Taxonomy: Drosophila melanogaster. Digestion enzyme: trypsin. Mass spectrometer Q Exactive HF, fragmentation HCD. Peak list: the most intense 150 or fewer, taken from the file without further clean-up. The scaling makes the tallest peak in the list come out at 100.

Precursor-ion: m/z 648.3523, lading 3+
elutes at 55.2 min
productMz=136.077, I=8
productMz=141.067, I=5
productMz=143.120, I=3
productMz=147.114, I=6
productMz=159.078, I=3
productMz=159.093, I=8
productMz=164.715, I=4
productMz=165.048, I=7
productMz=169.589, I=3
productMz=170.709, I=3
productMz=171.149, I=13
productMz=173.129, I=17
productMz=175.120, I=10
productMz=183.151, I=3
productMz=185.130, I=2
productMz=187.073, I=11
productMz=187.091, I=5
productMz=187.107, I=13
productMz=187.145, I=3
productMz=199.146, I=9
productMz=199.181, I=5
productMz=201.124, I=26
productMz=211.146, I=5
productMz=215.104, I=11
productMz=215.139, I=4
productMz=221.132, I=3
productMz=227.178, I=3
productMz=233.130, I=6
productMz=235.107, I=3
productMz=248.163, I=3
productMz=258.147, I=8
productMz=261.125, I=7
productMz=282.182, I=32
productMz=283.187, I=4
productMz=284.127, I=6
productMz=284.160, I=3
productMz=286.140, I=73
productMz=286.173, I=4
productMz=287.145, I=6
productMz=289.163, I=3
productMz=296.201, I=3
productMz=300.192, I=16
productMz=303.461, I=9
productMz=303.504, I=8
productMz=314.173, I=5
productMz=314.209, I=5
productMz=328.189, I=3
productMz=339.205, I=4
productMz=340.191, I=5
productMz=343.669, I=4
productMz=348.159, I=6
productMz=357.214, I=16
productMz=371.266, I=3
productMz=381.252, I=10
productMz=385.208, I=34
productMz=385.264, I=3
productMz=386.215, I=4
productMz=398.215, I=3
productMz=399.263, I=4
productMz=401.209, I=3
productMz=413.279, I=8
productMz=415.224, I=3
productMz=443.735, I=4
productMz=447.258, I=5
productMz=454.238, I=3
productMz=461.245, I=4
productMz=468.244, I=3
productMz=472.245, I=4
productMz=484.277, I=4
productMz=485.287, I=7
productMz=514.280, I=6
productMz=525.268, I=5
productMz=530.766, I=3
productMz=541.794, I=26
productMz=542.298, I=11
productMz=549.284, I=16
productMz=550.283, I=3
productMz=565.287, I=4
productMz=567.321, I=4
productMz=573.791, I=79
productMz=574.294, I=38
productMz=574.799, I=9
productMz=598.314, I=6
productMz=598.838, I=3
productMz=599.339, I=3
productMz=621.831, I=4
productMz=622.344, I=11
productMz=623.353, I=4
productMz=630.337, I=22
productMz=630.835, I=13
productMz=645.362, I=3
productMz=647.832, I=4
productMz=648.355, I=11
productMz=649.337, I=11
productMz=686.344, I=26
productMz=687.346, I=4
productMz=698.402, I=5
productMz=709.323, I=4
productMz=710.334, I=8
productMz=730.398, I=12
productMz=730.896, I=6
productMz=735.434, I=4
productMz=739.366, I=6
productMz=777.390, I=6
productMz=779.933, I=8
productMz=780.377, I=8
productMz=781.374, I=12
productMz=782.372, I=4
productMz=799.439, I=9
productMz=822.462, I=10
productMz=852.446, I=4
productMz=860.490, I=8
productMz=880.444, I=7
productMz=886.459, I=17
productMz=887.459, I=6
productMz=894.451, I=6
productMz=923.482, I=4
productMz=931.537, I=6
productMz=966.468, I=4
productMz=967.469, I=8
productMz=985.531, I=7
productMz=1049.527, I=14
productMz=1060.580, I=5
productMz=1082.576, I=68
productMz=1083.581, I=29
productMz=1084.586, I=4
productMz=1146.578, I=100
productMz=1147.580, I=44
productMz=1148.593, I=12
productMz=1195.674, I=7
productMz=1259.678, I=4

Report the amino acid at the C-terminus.
Arginine, i.e. R.

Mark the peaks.
175.120: y1
549.284: y5
686.344: y6
343.669: y6 2+
799.439: y7
886.459: y8
443.735: y8 2+
1049.527: y9
525.268: y9 2+
1146.578: y10
573.791: y10 2+
1259.678: y11
630.337: y11 2+
730.398: y13 2+
779.933: y14 2+
187.073: b2
286.140: b3
385.208: b4
484.277: b5
485.287: y5-CH4SO
622.344: y6-CH4SO
735.434: y7-CH4SO
822.462: y8-CH4SO
985.531: y9-CH4SO
1082.576: y10-CH4SO
541.794: y10-CH4SO 2+
565.287: y10-NH3 2+
621.831: y11-NH3 2+
159.078: a2
258.147: a3
357.214: a4
648.355: precursor 3+
171.149: int VV-CO
173.129: int SL-CO
183.151: int LP-CO
187.107: int VS
199.146: int VV
199.181: int LL-CO
201.124: int SL
211.146: int LP
215.104: int DV
227.178: int LL
233.130: int PY-CO
261.125: int PY
282.182: int VSL-H2O
296.201: int SLL-H2O
300.192: int VSL
314.173: int DVV
314.209: int SLL
348.159: int PYS
399.263: int VVSL
413.279: int VSLL
461.245: int LPYS
136.077: imm. Y
283.187: int VSL-H2O 13C
287.145: b3 13C
386.215: b4 13C
542.298: y10-CH4SO 2+ 13C
550.283: y5 13C
574.294: y10 2+ 13C
574.799: y10 2+ 13C2
623.353: y6-CH4SO 13C
630.835: y11 2+ 13C
687.346: y6 13C
730.896: y13 2+ 13C
887.459: y8 13C
1083.581: y10-CH4SO 13C
1084.586: y10-CH4SO 13C2
1147.580: y10 13C
1148.593: y10 13C2

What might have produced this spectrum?
1) ADVVVSLLPYSLHGM[Oxidation]VAR (confidence 99%)

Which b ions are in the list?
b2, b3, b4 and b5.